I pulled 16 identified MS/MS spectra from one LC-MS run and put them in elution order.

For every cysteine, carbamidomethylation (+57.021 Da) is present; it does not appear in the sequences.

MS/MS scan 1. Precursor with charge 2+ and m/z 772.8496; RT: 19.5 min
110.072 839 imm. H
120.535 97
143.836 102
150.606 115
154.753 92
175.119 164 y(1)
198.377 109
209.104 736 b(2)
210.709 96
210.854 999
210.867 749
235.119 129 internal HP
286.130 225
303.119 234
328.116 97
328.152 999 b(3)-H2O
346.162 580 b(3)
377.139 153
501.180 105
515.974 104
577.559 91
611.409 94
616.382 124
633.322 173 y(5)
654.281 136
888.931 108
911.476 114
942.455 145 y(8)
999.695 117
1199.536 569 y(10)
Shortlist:
#1 AHHPCPPDSIEER | probable, 90%
Mass error: +0.6 ppm
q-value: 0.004
Residues the ladder does not order: A1-H2, P4-C5, P6-D8, S9-E12

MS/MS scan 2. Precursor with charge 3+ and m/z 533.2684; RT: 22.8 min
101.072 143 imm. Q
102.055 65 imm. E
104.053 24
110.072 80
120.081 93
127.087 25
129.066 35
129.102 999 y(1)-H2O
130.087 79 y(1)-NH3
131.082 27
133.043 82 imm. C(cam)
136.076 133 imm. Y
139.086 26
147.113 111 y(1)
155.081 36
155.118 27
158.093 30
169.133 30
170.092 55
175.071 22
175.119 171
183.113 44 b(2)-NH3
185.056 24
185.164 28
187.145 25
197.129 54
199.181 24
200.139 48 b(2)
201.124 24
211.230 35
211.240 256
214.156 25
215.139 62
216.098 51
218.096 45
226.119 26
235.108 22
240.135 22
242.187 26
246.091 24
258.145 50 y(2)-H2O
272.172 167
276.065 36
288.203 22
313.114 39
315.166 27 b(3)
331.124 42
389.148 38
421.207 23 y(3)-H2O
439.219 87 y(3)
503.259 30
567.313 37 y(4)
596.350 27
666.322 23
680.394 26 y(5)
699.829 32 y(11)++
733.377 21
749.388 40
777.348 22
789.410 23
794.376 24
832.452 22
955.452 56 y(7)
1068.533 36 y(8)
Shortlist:
#1 AKDSQICDLKYEK | confident, 99%
Mass error: +1.0 ppm
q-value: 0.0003
Residues the ladder does not order: A1-K2, S4-Q5, C7-D8, Y11-E12

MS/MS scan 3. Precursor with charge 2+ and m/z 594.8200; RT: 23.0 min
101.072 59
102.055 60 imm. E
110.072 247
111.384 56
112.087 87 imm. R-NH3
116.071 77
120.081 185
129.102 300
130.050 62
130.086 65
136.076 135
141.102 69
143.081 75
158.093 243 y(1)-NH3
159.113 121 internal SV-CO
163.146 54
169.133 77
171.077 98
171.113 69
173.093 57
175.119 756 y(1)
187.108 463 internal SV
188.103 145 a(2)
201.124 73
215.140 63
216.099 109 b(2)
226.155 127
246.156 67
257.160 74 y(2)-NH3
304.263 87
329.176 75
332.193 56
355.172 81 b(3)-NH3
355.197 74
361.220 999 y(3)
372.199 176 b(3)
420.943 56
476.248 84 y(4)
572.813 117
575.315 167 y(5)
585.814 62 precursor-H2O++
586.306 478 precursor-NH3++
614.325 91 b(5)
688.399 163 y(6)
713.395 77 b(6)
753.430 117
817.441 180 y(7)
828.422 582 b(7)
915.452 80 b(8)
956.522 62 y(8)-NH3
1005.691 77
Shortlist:
#1 NTREIVDSVR | confident, 99%
Mass error: -0.3 ppm
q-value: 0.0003
Residues the ladder does not order: N1-T2

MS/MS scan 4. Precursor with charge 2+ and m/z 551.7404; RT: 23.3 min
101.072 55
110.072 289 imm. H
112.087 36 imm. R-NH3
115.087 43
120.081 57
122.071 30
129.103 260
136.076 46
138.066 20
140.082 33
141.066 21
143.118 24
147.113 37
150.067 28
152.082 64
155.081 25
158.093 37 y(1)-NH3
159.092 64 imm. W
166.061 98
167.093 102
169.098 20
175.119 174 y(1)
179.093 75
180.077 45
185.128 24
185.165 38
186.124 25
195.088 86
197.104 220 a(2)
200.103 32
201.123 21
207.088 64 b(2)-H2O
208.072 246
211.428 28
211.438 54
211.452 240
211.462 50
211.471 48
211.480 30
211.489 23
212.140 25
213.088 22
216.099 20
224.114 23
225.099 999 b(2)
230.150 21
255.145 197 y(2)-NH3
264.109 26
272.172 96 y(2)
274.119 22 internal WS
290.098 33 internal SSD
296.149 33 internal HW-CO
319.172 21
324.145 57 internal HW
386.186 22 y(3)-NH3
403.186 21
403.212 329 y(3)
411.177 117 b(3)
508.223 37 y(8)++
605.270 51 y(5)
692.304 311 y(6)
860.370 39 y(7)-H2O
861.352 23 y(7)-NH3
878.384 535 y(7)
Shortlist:
#1 SHWSSDMPR | confident, 99%
Mass error: +0.1 ppm
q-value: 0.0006
Residues the ladder does not order: S5-D6

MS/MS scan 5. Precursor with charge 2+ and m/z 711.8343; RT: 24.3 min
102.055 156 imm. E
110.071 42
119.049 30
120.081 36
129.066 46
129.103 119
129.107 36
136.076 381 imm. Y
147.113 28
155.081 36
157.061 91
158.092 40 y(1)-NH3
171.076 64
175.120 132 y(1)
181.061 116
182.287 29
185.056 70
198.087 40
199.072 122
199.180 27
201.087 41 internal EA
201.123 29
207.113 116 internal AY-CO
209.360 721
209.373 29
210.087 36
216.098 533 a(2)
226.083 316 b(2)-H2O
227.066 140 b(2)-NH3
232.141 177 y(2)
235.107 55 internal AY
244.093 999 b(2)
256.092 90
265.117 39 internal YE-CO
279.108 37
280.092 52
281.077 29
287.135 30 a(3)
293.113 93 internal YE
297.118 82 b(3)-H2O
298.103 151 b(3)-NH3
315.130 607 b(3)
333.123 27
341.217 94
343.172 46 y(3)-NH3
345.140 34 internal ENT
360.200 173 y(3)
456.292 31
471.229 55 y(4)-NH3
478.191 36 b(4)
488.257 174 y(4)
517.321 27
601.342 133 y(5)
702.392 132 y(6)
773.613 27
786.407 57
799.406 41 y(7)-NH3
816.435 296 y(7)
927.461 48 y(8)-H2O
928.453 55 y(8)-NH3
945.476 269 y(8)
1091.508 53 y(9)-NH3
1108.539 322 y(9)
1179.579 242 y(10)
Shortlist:
#1 NEAYENTLQQGR | confident, 99%
Mass error: +0.4 ppm
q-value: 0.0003
Residues the ladder does not order: N1-E2

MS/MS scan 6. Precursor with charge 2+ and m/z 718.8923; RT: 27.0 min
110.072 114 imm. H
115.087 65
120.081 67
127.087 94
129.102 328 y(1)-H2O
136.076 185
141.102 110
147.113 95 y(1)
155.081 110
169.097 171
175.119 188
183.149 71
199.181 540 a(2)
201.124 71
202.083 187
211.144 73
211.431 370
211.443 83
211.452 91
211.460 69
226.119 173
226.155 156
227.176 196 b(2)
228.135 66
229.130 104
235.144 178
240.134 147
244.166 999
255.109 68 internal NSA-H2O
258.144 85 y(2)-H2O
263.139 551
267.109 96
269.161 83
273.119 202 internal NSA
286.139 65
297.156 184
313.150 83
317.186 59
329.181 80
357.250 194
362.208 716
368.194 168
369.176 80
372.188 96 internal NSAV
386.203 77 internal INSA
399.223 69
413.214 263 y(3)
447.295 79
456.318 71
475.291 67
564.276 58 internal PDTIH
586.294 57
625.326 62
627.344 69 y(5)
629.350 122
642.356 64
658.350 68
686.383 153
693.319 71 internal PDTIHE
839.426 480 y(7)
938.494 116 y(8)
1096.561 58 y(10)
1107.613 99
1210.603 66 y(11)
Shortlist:
#1 LINSAVPDTIHEK | confident, 99%
Mass error: +2.1 ppm
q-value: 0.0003
Residues the ladder does not order: S4-A5, P7-D8, T9-I10, H11-E12

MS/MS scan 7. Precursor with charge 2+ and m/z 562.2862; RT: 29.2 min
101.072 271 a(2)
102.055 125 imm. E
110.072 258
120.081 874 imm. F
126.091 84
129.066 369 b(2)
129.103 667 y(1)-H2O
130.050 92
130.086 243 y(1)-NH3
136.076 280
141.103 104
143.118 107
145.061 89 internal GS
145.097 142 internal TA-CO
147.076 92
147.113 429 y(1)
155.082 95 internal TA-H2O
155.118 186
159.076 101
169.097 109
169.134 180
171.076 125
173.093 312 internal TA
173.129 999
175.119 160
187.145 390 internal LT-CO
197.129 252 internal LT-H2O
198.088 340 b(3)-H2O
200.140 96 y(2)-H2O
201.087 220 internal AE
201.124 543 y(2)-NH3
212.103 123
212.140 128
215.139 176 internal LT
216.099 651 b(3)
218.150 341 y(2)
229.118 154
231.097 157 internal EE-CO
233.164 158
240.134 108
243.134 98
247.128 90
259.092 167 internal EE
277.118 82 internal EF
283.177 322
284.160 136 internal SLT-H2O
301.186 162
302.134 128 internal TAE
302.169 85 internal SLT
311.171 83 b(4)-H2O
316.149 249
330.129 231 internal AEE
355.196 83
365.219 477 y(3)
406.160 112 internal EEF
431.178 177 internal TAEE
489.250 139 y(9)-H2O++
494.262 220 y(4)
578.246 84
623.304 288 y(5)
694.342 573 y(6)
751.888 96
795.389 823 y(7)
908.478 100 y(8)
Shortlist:
#1 AGSLTAEEFAK | confident, 99%
Mass error: +1.9 ppm
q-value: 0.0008
Residues the ladder does not order: A1-G2

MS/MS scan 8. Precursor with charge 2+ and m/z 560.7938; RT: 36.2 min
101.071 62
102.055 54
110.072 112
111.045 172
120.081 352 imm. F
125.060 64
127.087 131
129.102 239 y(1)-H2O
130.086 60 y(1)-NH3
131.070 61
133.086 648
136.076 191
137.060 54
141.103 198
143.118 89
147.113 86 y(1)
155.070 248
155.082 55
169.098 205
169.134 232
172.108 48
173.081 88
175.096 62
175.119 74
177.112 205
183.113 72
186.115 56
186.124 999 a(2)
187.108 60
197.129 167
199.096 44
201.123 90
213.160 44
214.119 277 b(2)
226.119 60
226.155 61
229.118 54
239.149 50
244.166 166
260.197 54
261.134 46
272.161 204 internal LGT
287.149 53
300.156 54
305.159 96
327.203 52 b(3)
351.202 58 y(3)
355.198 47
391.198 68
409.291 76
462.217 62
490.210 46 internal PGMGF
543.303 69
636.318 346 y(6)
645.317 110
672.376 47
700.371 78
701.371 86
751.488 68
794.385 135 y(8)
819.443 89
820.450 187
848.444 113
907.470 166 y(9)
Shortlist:
#1 NVLGTPGMGFK | confident, 99%
Mass error: -1.4 ppm
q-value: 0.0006
Residues the ladder does not order: N1-V2, G4-T5, P6-M8, G9-F10

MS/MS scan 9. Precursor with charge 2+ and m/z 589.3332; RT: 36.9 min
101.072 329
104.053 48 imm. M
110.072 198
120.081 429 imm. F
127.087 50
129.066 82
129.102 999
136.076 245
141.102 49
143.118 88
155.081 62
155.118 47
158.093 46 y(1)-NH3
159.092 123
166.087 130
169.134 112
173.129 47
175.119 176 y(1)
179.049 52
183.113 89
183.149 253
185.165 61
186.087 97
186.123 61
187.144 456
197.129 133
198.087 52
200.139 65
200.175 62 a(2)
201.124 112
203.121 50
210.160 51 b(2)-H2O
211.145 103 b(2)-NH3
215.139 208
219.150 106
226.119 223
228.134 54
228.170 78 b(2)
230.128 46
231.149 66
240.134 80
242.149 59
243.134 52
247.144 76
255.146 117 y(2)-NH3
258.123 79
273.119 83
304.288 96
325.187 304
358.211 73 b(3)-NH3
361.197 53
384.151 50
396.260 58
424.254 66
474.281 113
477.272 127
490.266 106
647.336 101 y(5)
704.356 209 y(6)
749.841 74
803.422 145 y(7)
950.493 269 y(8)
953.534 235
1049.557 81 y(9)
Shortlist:
#1 KVFVGPFMPR | confident, 99%
Mass error: +3.5 ppm
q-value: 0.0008
Residues the ladder does not order: P6-P9

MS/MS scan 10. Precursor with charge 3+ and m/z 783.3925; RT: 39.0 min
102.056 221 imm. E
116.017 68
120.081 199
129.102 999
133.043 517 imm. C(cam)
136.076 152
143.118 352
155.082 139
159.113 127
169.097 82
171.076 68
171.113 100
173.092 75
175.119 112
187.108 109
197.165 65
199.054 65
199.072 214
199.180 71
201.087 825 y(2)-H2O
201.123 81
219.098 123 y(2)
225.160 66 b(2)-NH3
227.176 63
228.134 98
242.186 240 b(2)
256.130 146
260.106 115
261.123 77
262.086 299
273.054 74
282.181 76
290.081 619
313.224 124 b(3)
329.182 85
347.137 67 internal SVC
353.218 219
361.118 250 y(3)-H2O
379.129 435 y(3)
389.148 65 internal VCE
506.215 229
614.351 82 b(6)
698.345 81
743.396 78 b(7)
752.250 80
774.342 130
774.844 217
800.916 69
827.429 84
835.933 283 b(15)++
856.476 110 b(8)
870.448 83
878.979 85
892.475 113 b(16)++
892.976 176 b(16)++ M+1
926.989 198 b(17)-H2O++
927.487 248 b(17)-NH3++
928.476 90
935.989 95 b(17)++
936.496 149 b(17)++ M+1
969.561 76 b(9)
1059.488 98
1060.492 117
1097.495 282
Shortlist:
#1 LKATEAELIEERDTALSVCEA | confident, 99%
Mass error: -0.9 ppm
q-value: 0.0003
Residues the ladder does not order: L1-K2, T4-A6, E10-A15, E20-A21

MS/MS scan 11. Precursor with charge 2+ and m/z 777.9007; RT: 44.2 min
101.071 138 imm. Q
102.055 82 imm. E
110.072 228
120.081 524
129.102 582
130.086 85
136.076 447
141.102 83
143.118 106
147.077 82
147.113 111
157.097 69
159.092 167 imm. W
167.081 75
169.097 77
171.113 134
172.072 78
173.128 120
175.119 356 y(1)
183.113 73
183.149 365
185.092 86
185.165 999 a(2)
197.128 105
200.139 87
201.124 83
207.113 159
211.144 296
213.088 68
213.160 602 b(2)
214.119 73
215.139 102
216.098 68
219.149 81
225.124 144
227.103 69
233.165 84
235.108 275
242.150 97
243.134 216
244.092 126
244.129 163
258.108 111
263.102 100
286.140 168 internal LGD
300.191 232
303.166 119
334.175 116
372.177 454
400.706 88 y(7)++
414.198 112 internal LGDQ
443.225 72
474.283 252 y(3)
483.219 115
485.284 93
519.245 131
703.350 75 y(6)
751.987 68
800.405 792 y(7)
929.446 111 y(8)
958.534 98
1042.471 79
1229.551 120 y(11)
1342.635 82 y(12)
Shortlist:
#1 LVLGDQEPGGDLWR | confident, 99%
Mass error: +2.0 ppm
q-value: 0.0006
Residues the ladder does not order: L1-V2, G4-Q6, G9-D11, L12-W13

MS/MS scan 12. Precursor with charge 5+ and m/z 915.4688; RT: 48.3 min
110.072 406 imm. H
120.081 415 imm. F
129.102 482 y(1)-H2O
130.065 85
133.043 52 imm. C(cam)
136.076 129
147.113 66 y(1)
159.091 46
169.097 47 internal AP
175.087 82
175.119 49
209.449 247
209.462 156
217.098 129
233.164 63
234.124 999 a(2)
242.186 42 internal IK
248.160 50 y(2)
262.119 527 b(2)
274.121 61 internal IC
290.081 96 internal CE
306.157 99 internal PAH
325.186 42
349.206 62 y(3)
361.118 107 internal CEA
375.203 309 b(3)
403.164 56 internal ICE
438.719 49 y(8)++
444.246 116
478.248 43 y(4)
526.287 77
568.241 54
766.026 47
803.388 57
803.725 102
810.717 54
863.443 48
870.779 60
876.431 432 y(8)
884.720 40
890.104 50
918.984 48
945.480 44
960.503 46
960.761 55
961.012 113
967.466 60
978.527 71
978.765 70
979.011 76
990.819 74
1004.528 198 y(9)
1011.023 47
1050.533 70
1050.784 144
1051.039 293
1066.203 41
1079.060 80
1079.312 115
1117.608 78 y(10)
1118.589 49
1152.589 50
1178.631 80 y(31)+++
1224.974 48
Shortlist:
#1 NFICEAPAHPAAQRPQFQIEPEHLFITEALIKPATEETTK | probable, 90%
Mass error: -0.8 ppm
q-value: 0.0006
Residues the ladder does not order: N1-F2, C4-H9, P10-L30, P33-E36

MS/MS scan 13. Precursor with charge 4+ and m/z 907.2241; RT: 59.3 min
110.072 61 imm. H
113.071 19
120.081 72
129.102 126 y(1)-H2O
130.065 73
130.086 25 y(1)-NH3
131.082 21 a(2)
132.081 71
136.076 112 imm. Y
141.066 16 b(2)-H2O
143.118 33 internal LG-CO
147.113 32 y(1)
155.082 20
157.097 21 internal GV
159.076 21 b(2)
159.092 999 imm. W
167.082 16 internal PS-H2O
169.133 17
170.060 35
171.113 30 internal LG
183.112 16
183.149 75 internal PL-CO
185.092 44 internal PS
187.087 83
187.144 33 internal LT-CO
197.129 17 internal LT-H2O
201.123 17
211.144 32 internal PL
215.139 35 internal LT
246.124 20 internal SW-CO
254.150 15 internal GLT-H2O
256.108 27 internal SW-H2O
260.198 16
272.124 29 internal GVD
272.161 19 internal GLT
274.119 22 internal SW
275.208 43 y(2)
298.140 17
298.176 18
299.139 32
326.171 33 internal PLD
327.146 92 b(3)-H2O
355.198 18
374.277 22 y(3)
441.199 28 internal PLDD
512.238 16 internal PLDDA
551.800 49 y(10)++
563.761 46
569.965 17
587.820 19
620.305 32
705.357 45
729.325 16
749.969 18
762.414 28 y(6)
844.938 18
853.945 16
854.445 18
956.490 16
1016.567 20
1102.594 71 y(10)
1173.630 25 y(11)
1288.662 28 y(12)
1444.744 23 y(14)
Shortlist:
#1 ASWPLDDAATAHYALLGLTTLGVDAPSGVCEVVKK | probable, 90%
Mass error: +4.8 ppm
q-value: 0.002
Residues the ladder does not order: A1-S2, W3-L21, G22-V23, P26-V29, C30-V32

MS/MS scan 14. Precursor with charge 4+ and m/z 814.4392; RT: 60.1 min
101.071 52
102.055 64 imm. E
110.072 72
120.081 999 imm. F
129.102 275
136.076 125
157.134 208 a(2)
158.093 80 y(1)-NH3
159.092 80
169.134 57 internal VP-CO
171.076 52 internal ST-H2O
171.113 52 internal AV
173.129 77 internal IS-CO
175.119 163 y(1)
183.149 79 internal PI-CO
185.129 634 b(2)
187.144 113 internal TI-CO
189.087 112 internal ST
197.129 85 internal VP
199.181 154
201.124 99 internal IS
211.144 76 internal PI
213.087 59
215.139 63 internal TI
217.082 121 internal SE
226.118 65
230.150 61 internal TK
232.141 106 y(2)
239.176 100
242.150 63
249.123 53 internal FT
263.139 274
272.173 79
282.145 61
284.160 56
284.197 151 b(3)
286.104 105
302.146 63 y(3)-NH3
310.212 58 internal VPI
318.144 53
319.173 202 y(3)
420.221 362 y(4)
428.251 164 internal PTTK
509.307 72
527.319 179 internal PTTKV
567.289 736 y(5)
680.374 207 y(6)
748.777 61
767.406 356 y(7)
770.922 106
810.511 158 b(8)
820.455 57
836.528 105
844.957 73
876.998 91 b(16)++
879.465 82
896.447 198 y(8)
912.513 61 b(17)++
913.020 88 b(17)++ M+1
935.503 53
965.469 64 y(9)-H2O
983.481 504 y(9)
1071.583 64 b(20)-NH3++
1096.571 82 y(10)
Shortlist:
#1 LAVPTTKVPIVKFENDAFSTISESLFTSGR | confident, 99%
Mass error: +1.3 ppm
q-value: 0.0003
Residues the ladder does not order: L1-A2, P4-V8, P9-D16, F18-T20

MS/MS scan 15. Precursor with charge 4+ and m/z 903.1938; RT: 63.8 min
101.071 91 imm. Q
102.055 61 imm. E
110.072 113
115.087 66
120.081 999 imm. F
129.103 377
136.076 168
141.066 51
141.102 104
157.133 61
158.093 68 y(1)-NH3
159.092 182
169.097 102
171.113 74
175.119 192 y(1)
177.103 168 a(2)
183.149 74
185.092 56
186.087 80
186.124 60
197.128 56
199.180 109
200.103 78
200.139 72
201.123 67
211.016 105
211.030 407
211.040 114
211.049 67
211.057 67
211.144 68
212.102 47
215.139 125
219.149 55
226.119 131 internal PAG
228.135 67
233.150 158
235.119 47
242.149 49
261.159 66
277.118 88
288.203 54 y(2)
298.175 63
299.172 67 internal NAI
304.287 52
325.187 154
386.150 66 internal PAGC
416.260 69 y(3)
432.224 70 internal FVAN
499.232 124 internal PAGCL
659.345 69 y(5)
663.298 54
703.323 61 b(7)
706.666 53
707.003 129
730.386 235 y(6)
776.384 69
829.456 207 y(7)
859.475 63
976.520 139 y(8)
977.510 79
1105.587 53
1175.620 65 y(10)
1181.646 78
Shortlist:
#1 GFPAGCLPAFESGKEQLFEANAIAQFVANEQLR | probable, 90%
Mass error: -7.2 ppm
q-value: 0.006
Residues the ladder does not order: G1-L7, P8-I23, A24-Q25, N29-E30

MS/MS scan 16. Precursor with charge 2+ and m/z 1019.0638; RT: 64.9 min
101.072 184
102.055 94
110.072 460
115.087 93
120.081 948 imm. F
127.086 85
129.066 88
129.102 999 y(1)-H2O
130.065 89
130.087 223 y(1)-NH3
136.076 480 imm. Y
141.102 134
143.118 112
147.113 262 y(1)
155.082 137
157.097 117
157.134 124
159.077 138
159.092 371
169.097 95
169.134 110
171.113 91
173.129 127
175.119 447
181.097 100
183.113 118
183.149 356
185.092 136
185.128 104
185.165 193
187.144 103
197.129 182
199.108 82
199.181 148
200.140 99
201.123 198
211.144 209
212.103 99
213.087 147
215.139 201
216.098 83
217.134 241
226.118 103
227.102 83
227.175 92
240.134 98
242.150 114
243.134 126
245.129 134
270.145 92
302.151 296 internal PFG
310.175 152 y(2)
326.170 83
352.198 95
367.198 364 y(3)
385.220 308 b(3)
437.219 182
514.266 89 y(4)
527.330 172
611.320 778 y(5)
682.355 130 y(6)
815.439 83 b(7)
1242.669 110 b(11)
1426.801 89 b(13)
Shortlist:
#1 RLDFSPVLSNLLAPFGYK | confident, 99%
Mass error: +1.7 ppm
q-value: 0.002
Residues the ladder does not order: R1-D3, F4-V7, L8-L11

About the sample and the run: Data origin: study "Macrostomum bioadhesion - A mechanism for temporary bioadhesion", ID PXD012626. Sample: Macrostomum lignano. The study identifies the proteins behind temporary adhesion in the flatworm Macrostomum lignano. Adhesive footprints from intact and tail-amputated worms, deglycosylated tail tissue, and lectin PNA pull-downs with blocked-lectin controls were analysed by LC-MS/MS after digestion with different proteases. Recorded for this sample: strain: DV1. Enzyme used for proteolysis: trypsin. The instrument was Q Exactive, and the fragmentation method was HCD.